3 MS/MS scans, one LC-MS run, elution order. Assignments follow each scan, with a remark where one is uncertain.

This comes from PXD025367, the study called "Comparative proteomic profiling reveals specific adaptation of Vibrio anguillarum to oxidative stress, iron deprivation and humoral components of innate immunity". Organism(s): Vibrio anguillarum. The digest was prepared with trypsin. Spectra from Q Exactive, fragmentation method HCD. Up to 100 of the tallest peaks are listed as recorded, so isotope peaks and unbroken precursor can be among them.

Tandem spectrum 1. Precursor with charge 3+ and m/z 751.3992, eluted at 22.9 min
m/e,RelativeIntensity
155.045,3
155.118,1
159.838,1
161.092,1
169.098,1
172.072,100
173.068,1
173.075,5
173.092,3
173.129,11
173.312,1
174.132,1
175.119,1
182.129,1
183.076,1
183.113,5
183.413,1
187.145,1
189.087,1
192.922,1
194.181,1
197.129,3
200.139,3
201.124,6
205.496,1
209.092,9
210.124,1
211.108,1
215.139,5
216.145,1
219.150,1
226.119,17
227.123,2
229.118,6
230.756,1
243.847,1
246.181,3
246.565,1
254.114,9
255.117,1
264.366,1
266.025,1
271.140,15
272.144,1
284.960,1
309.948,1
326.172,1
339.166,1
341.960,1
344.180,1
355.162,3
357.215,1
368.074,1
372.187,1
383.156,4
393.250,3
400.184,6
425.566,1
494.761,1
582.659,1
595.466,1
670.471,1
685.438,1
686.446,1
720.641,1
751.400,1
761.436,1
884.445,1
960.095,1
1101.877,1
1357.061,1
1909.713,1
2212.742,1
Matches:
1. [+43.0058]-QVEITAENGLHTRPAAQFVK (toss-up)
Precursor neutral mass: 2251.176 Da
Identified fragments:
PA internal: 169.10
b1: 172.07
b1 isotope: 173.08
TA internal: 173.09
IT-CO internal: 187.15
y3 2+: 197.13
VE-CO internal: 201.12
VE-H2O internal: 211.11
IT internal: 215.14
VE internal: 229.12
y2: 246.18
b2-NH3: 254.11
b2-NH3 isotope: 255.12
b2: 271.14
b2 isotope: 272.14
EIT-H2O internal: 326.17
EIT internal: 344.18
a3: 372.19
b3-NH3: 383.16
y3: 393.25
b3: 400.18
precursor 3+: 751.40

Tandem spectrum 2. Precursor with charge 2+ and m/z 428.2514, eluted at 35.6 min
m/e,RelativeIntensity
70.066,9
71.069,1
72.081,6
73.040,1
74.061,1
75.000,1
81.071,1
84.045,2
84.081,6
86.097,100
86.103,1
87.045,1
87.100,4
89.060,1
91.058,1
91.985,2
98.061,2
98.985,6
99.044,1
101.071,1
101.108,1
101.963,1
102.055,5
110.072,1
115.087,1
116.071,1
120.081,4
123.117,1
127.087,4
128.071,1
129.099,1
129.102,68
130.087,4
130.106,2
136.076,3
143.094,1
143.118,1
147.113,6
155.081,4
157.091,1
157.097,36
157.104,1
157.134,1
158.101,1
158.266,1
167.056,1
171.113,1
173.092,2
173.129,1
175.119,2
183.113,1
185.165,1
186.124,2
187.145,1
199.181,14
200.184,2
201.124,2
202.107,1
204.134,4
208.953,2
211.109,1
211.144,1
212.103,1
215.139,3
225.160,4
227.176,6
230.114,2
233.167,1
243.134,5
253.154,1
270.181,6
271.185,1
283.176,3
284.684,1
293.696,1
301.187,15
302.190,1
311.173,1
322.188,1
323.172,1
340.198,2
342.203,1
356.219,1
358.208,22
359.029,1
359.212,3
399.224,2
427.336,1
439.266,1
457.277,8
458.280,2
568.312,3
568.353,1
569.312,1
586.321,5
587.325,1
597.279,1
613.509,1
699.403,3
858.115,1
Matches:
1. [+43.0058]-LLEVGPGK (very likely)
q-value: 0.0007; Taxon: Vibrio anguillarum; Precursor neutral mass: 854.488 Da; Order taken from the database: none
Identified fragments:
imm(P): 70.07
imm(P) isotope: 71.07
imm(V): 72.08
imm(E-H2O): 84.05
imm(K-NH3): 84.08
imm(L/I): 86.10
imm(L/I) isotope: 87.10
imm(K): 101.11
imm(E): 102.06
GP-CO internal: 127.09
a1: 129.10
y1-NH3: 130.09
a1 isotope: 130.11
y1: 147.11
GP internal: 155.08
b1: 157.10
b1 isotope: 158.10
y2-H2O: 186.12
y2: 204.13
GPG internal: 212.10
LE-CO internal: 215.14
LE internal: 243.13
b2: 270.18
b2 isotope: 271.19
y3-H2O: 283.18
y3: 301.19
y3 isotope: 302.19
VGPG internal: 311.17
y4-H2O: 340.20
LEV internal: 342.20
y4: 358.21
y4 isotope: 359.21
b3: 399.22
y5: 457.28
y5 isotope: 458.28
y6-H2O: 568.31
y6-H2O isotope: 569.31
y6: 586.32
y6 isotope: 587.33
y7: 699.40

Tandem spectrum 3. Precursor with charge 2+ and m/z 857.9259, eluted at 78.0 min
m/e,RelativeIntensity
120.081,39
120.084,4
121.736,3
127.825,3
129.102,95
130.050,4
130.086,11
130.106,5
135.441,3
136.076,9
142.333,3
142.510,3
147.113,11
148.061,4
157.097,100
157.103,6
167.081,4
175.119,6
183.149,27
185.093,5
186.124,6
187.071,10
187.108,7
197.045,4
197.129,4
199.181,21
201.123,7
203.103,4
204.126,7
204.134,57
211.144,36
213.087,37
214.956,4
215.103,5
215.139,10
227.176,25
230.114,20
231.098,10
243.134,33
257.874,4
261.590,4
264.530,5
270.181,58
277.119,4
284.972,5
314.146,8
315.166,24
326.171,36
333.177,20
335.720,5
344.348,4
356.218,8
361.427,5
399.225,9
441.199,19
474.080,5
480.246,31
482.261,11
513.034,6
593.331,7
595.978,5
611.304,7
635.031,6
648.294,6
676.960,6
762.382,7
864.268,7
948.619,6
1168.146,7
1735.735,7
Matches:
1. [+43.0058]-LLETEMTNFLFEGK (very likely)
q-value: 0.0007; Taxon: Vibrio anguillarum; Precursor neutral mass: 1713.837 Da; Order taken from the database: T4-F9
Identified fragments:
imm(F): 120.08
a1: 129.10
y1-NH3: 130.09
a1 isotope: 130.11
y1: 147.11
b1: 157.10
y2-H2O: 186.12
EG internal: 187.07
y2-NH3: 187.11
ET-CO internal: 203.10
y2: 204.13
ET-H2O internal: 213.09
LE-CO internal: 215.14
ET internal: 231.10
LE internal: 243.13
b2: 270.18
FE internal: 277.12
y3-H2O: 315.17
y3: 333.18
b3: 399.23
y4: 480.25
b4-H2O: 482.26
y5: 593.33
b5-H2O: 611.30